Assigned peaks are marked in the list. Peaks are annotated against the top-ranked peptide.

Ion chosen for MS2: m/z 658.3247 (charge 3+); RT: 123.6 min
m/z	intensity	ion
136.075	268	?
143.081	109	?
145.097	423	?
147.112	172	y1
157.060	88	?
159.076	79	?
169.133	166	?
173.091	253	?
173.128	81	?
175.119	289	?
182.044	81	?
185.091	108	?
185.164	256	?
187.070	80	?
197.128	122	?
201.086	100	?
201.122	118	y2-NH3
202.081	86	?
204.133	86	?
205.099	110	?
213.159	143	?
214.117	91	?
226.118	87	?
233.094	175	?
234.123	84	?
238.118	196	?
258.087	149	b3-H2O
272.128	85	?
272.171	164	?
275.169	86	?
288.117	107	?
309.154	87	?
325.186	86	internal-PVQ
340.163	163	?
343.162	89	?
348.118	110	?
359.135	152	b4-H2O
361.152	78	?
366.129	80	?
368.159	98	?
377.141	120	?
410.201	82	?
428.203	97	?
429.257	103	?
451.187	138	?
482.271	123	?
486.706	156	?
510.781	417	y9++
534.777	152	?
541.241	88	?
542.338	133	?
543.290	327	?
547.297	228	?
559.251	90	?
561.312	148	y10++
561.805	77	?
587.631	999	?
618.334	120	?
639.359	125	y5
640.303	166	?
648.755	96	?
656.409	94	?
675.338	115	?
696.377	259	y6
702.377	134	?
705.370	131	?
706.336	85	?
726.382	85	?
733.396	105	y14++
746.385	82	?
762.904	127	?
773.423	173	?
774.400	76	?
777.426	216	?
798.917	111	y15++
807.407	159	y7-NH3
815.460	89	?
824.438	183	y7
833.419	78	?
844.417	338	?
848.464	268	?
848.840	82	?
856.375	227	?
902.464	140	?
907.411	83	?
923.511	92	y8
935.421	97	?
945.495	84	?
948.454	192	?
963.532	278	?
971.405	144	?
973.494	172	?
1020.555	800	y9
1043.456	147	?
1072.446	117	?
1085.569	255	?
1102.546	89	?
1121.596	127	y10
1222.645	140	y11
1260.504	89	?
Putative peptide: GSMTMGSVTTPVQGNLH[+57.0215]AK
ID confidence: 40%
Other possibilities: GSMTMGSVTTPVQGNLHAK[+57.0215] 25%; other 35%
The fragments leave the site open.
Precursor neutral mass: 1971.952 Da

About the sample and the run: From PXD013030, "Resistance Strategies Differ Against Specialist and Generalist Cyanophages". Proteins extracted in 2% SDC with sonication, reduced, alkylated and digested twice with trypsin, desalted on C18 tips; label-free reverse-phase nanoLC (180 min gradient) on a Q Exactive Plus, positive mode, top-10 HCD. Conditions of this sample: organism: Synechococcus; treatment: cyanophage infection. Peptides were produced with trypsin as the protease. Fragmentation: HCD.